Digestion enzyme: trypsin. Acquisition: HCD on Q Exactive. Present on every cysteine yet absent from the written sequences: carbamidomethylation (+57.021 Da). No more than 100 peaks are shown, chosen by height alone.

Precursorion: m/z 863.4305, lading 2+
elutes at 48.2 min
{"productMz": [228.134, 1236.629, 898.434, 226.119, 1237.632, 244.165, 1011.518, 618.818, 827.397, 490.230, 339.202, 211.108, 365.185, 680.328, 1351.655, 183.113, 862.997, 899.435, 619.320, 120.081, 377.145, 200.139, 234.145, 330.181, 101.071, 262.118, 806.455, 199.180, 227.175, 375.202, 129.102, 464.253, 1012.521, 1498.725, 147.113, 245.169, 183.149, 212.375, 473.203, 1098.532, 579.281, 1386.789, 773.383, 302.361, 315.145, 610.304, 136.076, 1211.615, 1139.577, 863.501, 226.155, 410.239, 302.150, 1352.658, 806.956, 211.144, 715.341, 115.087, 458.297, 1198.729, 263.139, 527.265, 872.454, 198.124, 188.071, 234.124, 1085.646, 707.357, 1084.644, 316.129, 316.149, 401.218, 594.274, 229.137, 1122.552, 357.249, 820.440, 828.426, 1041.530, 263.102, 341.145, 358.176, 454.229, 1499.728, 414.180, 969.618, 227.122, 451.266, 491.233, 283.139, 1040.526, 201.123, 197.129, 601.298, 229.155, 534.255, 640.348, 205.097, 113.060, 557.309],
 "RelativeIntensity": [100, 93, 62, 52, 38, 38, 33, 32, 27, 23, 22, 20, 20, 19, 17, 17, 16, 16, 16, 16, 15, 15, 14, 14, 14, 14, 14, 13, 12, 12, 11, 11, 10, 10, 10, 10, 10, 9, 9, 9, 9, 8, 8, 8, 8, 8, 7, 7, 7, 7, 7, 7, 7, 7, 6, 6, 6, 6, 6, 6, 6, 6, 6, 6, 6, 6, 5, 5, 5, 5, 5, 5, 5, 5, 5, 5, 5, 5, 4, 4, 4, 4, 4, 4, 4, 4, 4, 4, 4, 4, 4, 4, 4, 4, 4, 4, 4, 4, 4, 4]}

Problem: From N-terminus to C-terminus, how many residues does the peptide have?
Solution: Peptide length = 15 residues.

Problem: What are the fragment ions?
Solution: 228.13 [b2] | 1236.63 [y11] | 898.43 [y8] | 226.12 [PQ internal] | 1237.63 [y11 M+1] | 1011.52 [y9] | 618.82 [y11²⁺] | 827.40 [y7] | 490.23 [b4] | 211.11 [b2-NH3] | 365.19 [y3] | 680.33 [y6] | 1351.66 [y12] | 899.44 [y8 M+1] | 619.32 [y11²⁺ M+1] | 120.08 [immonium F] | 377.15 [NFD internal] | 200.14 [a2] | 234.15 [y2] | 101.07 [immonium Q] | 262.12 [NF internal] | 375.20 [b3] | 129.10 [y1-H2O] | 464.25 [y4] | 1012.52 [y9 M+1] | 1498.73 [y13] | 147.11 [y1] | 473.20 [b4-NH3] | 579.28 [y5] | 610.30 [y11-NH3²⁺] | 1139.58 [y10] | 410.24 [PQIA internal] | 1352.66 [y12 M+1] | 715.34 [b6] | 198.12 [PQ-CO internal] | 234.12 [NF-CO internal] | 316.15 [TDV internal] | 229.14 [b2 M+1] | 1122.55 [y10-NH3] | 828.43 [b7] | 263.10 [FD internal] | 341.15 [DPQ internal] | 358.18 [b3-NH3] | 454.23 [DPQI internal] | 1499.73 [y13 M+1] | 227.12 [PQ internal M+1] | 491.23 [b4 M+1] | 557.31 [PQIAF internal]

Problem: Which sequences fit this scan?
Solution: LNFDPQIAFTDVMSK 99%
Another precursor seems to contribute: LPQGMIDGNLLITLPK (2+, m/z 862.00): 211.14 [b2] | 244.17 [y2] | 339.20 [b3] | 357.25 [y3] | 458.30 [y4] | 527.27 [b5] | 640.35 [b6]